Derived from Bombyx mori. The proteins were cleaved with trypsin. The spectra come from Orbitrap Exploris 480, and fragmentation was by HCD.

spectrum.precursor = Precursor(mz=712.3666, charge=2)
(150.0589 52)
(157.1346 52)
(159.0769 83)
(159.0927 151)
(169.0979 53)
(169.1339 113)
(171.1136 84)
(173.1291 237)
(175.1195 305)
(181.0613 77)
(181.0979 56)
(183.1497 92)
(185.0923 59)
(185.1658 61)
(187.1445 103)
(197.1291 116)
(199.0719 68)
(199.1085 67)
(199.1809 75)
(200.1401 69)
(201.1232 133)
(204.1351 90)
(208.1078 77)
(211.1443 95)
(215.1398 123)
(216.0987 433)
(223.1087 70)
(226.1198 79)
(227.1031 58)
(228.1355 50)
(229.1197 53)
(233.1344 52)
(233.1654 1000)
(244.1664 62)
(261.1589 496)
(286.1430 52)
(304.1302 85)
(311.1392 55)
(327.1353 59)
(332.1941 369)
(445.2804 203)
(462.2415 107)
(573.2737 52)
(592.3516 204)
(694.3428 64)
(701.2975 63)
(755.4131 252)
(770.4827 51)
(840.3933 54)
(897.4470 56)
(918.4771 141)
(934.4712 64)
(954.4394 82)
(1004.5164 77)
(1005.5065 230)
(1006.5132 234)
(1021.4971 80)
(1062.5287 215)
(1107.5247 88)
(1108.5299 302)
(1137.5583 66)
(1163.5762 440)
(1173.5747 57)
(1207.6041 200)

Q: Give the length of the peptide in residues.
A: 13 residues in total.

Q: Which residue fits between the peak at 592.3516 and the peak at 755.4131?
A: Difference 163.0615, in line with tyrosine (Y) (residue mass 163.0633).

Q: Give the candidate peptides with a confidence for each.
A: FLTGSYYFIAGGK, 99%

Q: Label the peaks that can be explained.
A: internal TG 159.0769 | internal LT-CO 187.1445 | internal LT-H2O 197.1291 | y2 204.1351 | internal LT 215.1398 | a2 233.1654 | b2 261.1589 | internal YF 311.1392 | internal YY 327.1353 | y4 332.1941 | y5 445.2804 | y6 592.3516 | y7 755.4131 | y8 918.4771 | y9 1005.5065 | y9+i 1006.5132 | y10 1062.5287 | b10 1163.5762

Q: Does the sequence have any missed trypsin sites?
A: No missed cleavages.

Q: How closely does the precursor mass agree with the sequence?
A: The error is +0.2 ppm, given a calculated m/z of 712.3665.

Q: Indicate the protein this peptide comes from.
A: Neurexin-4 (A0A8R2C8H8), residues 473 to 485; the same sequence is also encoded elsewhere (other genes: 2).

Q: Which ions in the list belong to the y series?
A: y2, y4, y5, y6, y7, y8, y9 and y10.